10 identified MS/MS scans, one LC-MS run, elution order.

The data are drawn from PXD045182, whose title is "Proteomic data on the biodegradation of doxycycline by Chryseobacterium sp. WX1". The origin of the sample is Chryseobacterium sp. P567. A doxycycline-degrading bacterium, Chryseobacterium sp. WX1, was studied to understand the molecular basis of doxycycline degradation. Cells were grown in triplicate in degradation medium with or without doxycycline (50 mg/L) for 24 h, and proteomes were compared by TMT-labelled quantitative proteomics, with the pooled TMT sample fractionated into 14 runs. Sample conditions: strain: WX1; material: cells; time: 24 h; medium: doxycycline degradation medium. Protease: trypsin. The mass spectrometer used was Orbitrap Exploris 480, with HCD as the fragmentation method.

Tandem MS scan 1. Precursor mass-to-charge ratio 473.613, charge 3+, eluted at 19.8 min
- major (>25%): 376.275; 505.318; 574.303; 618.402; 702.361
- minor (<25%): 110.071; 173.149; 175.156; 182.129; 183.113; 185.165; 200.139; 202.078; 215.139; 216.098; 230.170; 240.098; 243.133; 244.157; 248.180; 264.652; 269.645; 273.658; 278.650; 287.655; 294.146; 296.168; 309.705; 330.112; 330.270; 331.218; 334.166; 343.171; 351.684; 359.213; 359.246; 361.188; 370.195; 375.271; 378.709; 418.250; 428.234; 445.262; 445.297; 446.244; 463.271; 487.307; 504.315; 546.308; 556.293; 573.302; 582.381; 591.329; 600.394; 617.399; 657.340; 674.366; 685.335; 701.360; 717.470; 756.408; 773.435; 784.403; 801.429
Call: [+229.1629]-ESQQVIEK[+229.1629] [secure, 99%]
Monoisotopic mass: 1417.8182 Da
Identified fragments: 376.275 (y1) | 505.318 (y2) | 618.402 (y3) | 309.705 (y3++) | 717.470 (y4) | 359.213 (b1) | 446.244 (b2) | 574.303 (b3) | 702.361 (b4) | 801.429 (b5) | 487.307 (y2-H2O) | 244.157 (y2-H2O++) | 600.394 (y3-H2O) | 428.234 (b2-H2O) | 556.293 (b3-H2O) | 685.335 (b4-NH3) | 784.403 (b5-NH3) | 331.218 (a1) | 418.250 (a2) | 546.308 (a3) | 674.366 (a4) | 773.435 (a5) | 215.139 (int(IE-CO)) | 216.098 (int(SQ)) | 243.133 (int(IE)) | 230.170 (tag ion)

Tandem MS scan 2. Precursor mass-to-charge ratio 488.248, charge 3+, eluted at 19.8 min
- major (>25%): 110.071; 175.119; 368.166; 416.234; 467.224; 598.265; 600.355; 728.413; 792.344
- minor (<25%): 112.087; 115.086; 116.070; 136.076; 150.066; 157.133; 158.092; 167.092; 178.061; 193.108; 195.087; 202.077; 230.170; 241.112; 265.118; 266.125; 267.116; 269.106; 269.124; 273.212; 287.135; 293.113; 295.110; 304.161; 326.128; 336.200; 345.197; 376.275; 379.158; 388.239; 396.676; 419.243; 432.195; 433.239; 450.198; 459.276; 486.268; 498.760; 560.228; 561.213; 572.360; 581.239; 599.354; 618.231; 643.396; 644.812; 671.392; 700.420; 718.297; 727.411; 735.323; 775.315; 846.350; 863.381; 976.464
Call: [+229.1629]-DAALAGHMYER [secure, 99%]
Monoisotopic mass: 1461.7237 Da
Identified fragments: 175.119 (y1) | 304.161 (y2) | 467.224 (y3) | 598.265 (y4) | 735.323 (y5) | 368.166 (y5++) | 792.344 (y6) | 396.676 (y6++) | 863.381 (y7) | 432.195 (y7++) | 976.464 (y8) | 345.197 (b1) | 416.234 (b2) | 600.355 (b4) | 671.392 (b5) | 728.413 (b6) | 433.239 (b7++) | 498.760 (b8++) | 644.812 (b10++) | 158.092 (y1-NH3) | 287.135 (y2-NH3) | 450.198 (y3-NH3) | 581.239 (y4-NH3) | 718.297 (y5-NH3) | 775.315 (y6-NH3) | 846.350 (y7-NH3) | 388.239 (a2) | 459.276 (a3) | 572.360 (a4) | 643.396 (a5) | 700.420 (a6) | 167.092 (int(GH-CO)) | 195.087 (int(GH)) | 241.112 (int(HM-CO)) | 265.118 (int(YE-CO)) | 266.125 (int(AGH)) | 267.116 (int(MY-CO)) | 269.106 (int(HM)) | 293.113 (int(YE)) | 295.110 (int(MY)) | 326.128 (int(GHM)) | 561.213 (int(HMYE)) | 110.071 (Imm-H) | 112.087 (Imm-R-NH3) | 136.076 (Imm-Y) | 230.170 (tag ion)

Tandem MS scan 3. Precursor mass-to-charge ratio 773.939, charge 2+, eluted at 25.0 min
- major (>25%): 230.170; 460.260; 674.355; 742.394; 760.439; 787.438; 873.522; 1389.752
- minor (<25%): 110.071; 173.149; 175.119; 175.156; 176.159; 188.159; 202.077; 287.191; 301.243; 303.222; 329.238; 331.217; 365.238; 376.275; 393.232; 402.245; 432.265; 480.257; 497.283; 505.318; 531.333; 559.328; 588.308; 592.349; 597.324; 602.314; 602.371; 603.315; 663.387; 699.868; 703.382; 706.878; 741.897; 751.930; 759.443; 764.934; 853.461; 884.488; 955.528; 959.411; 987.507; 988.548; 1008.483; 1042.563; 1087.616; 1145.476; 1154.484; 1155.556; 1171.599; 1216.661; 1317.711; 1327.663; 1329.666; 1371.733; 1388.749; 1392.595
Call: [+229.1629]-TEVDIPASEK[+229.1629] [secure, 99%]
Monoisotopic mass: 1545.8656 Da
Identified fragments: 376.275 (y1) | 505.318 (y2) | 592.349 (y3) | 663.387 (y4) | 760.439 (y5) | 873.522 (y6) | 988.548 (y7) | 1087.616 (y8) | 1216.661 (y9) | 331.217 (b1) | 460.260 (b2) | 559.328 (b3) | 674.355 (b4) | 787.438 (b5) | 884.488 (b6) | 955.528 (b7) | 1042.563 (b8) | 1171.599 (b9) | 303.222 (a1) | 432.265 (a2) | 531.333 (a3) | 759.443 (a5) | 764.934 (p-H2O++) | 230.170 (tag ion)

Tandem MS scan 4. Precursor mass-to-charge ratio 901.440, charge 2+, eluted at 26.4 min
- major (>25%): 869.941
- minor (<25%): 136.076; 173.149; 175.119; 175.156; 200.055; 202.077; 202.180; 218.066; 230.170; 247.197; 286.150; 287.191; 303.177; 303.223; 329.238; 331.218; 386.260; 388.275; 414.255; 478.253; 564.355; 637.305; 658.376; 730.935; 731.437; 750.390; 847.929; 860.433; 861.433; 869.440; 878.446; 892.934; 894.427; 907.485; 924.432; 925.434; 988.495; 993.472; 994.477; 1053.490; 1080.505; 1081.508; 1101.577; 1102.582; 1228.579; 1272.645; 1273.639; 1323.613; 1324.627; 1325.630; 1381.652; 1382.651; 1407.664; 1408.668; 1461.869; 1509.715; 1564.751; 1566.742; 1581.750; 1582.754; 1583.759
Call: [+229.1629]-TM[+15.9949]PFSDQIGNYQR [secure, 99%]
Monoisotopic mass: 1800.8668 Da
Identified fragments: 175.119 (y1) | 303.177 (y2) | 637.305 (y5) | 750.390 (y6) | 878.446 (y7) | 993.472 (y8) | 1080.505 (y9) | 1324.627 (y11) | 331.218 (b1) | 478.253 (b2) | 924.432 (b6) | 286.150 (y2-NH3) | 1407.664 (y12-CH4SO) | 414.255 (b2-CH4SO) | 658.376 (b4-CH4SO) | 860.433 (b6-CH4SO) | 988.495 (b7-CH4SO) | 1101.577 (b8-CH4SO) | 1272.645 (b10-CH4SO) | 303.223 (a1) | 869.440 (p-CH4SO++) | 892.934 (p-NH3++) | 136.076 (Imm-Y) | 230.170 (tag ion) | 925.434 (b6 isotope) | 994.477 (y8 isotope) | 1081.508 (y9 isotope) | 1102.582 (b8-CH4SO isotope) | 1273.639 (b10-CH4SO isotope)

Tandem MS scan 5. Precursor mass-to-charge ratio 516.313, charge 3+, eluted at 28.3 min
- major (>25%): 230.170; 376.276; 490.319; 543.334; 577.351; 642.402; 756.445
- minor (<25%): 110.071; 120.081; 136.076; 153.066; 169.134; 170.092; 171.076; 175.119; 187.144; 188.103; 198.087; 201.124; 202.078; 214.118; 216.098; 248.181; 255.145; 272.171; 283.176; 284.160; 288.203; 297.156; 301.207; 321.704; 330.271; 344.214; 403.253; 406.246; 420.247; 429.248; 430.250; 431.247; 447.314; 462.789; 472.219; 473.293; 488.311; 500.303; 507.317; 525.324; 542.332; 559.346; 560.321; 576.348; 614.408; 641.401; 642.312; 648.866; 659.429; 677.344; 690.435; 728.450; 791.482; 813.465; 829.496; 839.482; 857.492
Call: [+229.1629]-AELVNTISNK[+229.1629] [secure, 99%]
Monoisotopic mass: 1545.9132 Da
Identified fragments: 376.276 (y1) | 490.319 (y2) | 577.351 (y3) | 690.435 (y4) | 791.482 (y5) | 559.346 (y8++) | 301.207 (b1) | 430.250 (b2) | 543.334 (b3) | 642.402 (b4) | 756.445 (b5) | 857.492 (b6) | 473.293 (y2-NH3) | 560.321 (y3-NH3) | 525.324 (b3-H2O) | 839.482 (b6-H2O) | 614.408 (a4) | 728.450 (a5) | 829.496 (a6) | 188.103 (int(NT-CO)) | 198.087 (int(NT-H2O)) | 201.124 (int(IS)) | 214.118 (int(VN)) | 216.098 (int(NT)) | 230.170 (tag ion)

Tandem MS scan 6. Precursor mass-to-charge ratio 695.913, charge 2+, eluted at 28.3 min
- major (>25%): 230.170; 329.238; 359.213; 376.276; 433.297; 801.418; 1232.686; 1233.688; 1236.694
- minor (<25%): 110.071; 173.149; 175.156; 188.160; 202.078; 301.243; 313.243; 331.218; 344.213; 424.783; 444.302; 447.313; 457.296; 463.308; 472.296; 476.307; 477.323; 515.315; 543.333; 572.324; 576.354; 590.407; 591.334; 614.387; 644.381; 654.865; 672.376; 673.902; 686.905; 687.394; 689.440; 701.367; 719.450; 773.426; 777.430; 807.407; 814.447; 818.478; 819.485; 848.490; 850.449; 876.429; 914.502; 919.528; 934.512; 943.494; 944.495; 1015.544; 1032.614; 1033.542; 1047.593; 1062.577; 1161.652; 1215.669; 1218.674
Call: [+229.1629]-ELAEEITK[+229.1629] [secure, 99%]
Monoisotopic mass: 1389.8121 Da
Identified fragments: 376.276 (y1) | 477.323 (y2) | 590.407 (y3) | 719.450 (y4) | 848.490 (y5) | 919.528 (y6) | 1032.614 (y7) | 359.213 (b1) | 472.296 (b2) | 543.333 (b3) | 672.376 (b4) | 801.418 (b5) | 914.502 (b6) | 1015.544 (b7) | 331.218 (a1) | 444.302 (a2) | 644.381 (a4) | 773.426 (a5) | 686.905 (p-H2O++) | 687.394 (p-NH3++) | 230.170 (tag ion)

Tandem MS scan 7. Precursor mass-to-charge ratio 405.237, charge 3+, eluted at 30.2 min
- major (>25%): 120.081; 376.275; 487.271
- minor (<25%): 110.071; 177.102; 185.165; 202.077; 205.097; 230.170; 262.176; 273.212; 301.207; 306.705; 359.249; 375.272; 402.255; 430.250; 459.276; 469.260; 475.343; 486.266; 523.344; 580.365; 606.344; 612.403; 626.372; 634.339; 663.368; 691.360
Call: [+229.1629]-AEGFGFK[+229.1629] [secure, 99%]
Monoisotopic mass: 1212.6909 Da
Identified fragments: 376.275 (y1) | 523.344 (y2) | 262.176 (y2++) | 580.365 (y3) | 301.207 (b1) | 430.250 (b2) | 487.271 (b3) | 634.339 (b4) | 691.360 (b5) | 359.249 (y1-NH3) | 469.260 (b3-H2O) | 273.212 (a1) | 402.255 (a2) | 459.276 (a3) | 606.344 (a4) | 663.368 (a5) | 177.102 (int(GF-CO)) | 205.097 (int(GF)) | 120.081 (Imm-F) | 230.170 (tag ion)

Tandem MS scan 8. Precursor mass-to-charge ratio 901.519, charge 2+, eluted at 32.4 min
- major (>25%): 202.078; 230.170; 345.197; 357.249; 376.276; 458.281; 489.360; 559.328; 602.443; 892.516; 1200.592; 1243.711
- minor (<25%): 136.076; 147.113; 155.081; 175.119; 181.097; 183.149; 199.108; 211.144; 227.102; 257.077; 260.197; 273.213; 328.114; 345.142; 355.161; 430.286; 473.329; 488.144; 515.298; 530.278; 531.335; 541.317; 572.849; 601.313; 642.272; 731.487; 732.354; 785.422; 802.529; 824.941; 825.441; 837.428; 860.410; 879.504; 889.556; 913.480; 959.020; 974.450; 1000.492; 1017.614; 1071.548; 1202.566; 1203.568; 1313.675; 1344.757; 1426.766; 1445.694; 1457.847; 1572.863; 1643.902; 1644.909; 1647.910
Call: [+229.1629]-DITPEQSAEILK[+229.1629] [secure, 99%]
Monoisotopic mass: 1801.0239 Da
Identified fragments: 376.276 (y1) | 489.360 (y2) | 602.443 (y3) | 731.487 (y4) | 802.529 (y5) | 889.556 (y6) | 1017.614 (y7) | 1243.711 (y9) | 1344.757 (y10) | 1457.847 (y11) | 345.197 (b1) | 458.281 (b2) | 559.328 (b3) | 785.422 (b5) | 913.480 (b6) | 1071.548 (b8) | 1200.592 (b9) | 1313.675 (b10) | 1426.766 (b11) | 541.317 (b3-H2O) | 430.286 (a2) | 531.335 (a3) | 892.516 (p-H2O++) | 181.097 (int(TP-H2O)) | 199.108 (int(TP)) | 227.102 (int(PE)) | 345.142 (int(EQS)) | 355.161 (int(PEQ)) | 642.272 (int(PEQSAE)) | 230.170 (tag ion)

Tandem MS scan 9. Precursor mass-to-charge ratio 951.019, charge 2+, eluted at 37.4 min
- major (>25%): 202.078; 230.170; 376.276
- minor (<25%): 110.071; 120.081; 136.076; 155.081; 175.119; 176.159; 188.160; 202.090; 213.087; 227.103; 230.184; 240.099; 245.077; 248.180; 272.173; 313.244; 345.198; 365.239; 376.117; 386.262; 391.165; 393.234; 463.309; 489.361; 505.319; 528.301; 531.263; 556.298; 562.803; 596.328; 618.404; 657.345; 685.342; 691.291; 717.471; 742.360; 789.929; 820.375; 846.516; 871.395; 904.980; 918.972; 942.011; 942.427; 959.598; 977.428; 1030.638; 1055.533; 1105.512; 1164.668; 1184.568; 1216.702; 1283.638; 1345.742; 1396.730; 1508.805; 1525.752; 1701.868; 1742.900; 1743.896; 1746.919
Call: [+229.1629]-YYEGEAIEVLEK[+229.1629] [secure, 99%]
Monoisotopic mass: 1900.0235 Da
Identified fragments: 376.276 (y1) | 505.319 (y2) | 618.404 (y3) | 717.471 (y4) | 846.516 (y5) | 959.598 (y6) | 1030.638 (y7) | 1216.702 (y9) | 1345.742 (y10) | 1508.805 (y11) | 393.234 (b1) | 556.298 (b2) | 685.342 (b3) | 742.360 (b4) | 871.395 (b5) | 1055.533 (b7) | 1184.568 (b8) | 1283.638 (b9) | 1396.730 (b10) | 1525.752 (b11) | 365.239 (a1) | 528.301 (a2) | 657.345 (a3) | 942.011 (p-H2O++) | 136.076 (Imm-Y) | 230.170 (tag ion)

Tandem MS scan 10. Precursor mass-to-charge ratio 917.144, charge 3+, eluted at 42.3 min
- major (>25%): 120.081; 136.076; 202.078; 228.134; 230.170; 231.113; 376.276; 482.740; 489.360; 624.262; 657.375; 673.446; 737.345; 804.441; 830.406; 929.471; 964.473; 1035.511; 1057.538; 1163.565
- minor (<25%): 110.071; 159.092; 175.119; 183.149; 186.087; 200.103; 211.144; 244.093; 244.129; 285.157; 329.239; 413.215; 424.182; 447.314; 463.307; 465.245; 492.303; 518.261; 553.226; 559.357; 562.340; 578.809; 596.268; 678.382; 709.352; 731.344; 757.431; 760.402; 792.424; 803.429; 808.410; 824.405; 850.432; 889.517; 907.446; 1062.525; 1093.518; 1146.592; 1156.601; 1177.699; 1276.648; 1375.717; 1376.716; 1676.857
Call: [+229.1629]-AEEGDVVQVGQVVC[+57.0215]LIDM[+15.9949]DAK[+229.1629] [probable, 90%]
Monoisotopic mass: 2748.4080 Da
Identified fragments: 376.276 (y1) | 447.314 (y2) | 562.340 (y3) | 824.405 (y5) | 731.344 (b5) | 830.406 (b6) | 929.471 (b7) | 1057.538 (b8) | 1156.601 (b9) | 760.402 (y11-NH3++) | 230.170 (tag ion)